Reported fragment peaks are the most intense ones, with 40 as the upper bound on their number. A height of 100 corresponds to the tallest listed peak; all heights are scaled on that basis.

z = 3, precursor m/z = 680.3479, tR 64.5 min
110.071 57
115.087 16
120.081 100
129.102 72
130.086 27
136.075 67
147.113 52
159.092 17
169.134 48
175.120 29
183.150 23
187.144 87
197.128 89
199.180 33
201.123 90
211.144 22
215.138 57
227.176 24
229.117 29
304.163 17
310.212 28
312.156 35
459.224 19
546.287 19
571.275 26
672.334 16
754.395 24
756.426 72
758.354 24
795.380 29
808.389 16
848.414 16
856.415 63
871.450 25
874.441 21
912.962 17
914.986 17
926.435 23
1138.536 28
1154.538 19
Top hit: not identified

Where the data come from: The study's record names Homo sapiens and Mus musculus. Sample conditions: strain: C57BL/6; material: cerebellum; genotype: Sacs knockout; extract: whole tissue lysate (8 M urea); method: Orbitrap Exploris 480. Digested with trypsin. Fragmented by HCD.